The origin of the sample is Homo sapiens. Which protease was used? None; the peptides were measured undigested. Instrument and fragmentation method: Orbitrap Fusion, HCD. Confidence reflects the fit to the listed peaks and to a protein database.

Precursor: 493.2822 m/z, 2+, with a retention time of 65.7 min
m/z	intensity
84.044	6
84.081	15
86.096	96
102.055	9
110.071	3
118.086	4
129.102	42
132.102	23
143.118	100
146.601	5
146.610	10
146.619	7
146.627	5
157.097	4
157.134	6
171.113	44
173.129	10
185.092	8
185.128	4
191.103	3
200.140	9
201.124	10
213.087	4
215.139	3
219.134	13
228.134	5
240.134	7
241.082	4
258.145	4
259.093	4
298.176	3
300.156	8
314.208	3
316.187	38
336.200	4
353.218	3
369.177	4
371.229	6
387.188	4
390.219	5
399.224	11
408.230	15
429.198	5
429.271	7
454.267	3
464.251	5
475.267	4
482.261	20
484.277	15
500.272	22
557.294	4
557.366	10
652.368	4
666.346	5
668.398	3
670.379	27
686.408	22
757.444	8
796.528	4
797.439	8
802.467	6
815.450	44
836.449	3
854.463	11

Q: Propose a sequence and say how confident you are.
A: GLEEKLPSL
Est. probability: 0.99

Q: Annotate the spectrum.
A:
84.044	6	imm E-H2O
84.081	15	imm K-NH3
86.096	96	imm L/I
102.055	9	imm E
110.071	3	unassigned
118.086	4	unassigned
129.102	42	unassigned
132.102	23	y1
143.118	100	a2
146.601	5	unassigned
146.610	10	unassigned
146.619	7	unassigned
146.627	5	unassigned
157.097	4	int(PS-CO)
157.134	6	unassigned
171.113	44	b2
173.129	10	unassigned
185.092	8	int(PS)
185.128	4	unassigned
191.103	3	unassigned
200.140	9	unassigned
201.124	10	y2-H2O
213.087	4	unassigned
215.139	3	unassigned
219.134	13	y2
228.134	5	unassigned
240.134	7	int(EK-H2O)
241.082	4	int(EE-H2O)
258.145	4	int(EK)
259.093	4	int(EE)
298.176	3	y3-H2O
300.156	8	b3
314.208	3	unassigned
316.187	38	y3
336.200	4	unassigned
353.218	3	int(EKL-H2O)
369.177	4	int(EEK-H2O)
371.229	6	int(EKL)
387.188	4	int(EEK)
390.219	5	unassigned
399.224	11	y7-H2O²⁺
408.230	15	y7²⁺
429.198	5	b4
429.271	7	y4
454.267	3	unassigned
464.251	5	unassigned
475.267	4	unassigned
482.261	20	unassigned
484.277	15	precursor-H2O²⁺
500.272	22	int(LEEK)
557.294	4	b5
557.366	10	y5
652.368	4	b6-H2O
666.346	5	unassigned
668.398	3	y6-H2O
670.379	27	b6
686.408	22	y6
757.444	8	unassigned
796.528	4	unassigned
797.439	8	y7-H2O
802.467	6	unassigned
815.450	44	y7
836.449	3	b8-H2O
854.463	11	b8

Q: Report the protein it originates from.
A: Conserved oligomeric Golgi complex subunit 2 (COG2, Q14746), residues 323 to 331.

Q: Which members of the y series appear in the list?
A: y1, y2, y3, y4, y5, y6 and y7.

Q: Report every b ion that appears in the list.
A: b2, b3, b4, b5, b6 and b8.